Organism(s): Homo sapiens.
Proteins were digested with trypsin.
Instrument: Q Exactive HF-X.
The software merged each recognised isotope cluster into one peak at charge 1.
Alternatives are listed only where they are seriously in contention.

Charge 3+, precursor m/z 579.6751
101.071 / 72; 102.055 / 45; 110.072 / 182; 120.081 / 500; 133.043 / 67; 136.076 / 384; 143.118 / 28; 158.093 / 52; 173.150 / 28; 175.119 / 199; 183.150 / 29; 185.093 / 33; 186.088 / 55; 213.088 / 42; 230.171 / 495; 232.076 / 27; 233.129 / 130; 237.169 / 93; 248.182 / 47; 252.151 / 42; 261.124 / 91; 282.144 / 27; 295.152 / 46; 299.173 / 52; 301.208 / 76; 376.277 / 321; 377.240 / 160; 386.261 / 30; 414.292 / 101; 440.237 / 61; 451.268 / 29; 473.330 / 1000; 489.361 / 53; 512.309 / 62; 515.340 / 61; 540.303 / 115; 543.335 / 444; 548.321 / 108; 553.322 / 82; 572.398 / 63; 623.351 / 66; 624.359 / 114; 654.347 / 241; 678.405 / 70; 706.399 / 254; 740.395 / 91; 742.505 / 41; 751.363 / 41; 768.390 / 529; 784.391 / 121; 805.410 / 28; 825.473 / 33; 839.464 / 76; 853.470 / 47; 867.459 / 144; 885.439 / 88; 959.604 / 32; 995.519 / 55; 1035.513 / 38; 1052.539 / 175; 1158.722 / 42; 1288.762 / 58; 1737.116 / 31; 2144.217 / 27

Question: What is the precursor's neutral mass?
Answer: Applying (m/z − 1.00728) × 3 yields 1736.003 Da.

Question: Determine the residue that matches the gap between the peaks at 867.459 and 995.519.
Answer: The gap amounts to 128.060; the matching residue is glutamine (Q) at residue mass 128.059.

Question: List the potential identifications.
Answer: [TMT6plex]-FYNNVQGLVPK[TMT6plex]
Assignment confidence: high, 99%

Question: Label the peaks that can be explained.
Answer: imm. Q = 101.07; imm. F = 120.08; imm. Y = 136.08; QG-CO internal = 158.09; QG internal = 186.09; cleaved tag = 230.17; y2(2+) = 237.17; QGL internal = 299.17; y1 = 376.28; b1 = 377.24; y2 = 473.33; a2 = 512.31; b2 = 540.30; y3 = 572.40; b3 = 654.35; a4 = 740.40; y5 = 742.51; b4-NH3 = 751.36; b4 = 768.39; a5 = 839.46; b5 = 867.46; b6 = 995.52; b7-NH3 = 1035.51; b7 = 1052.54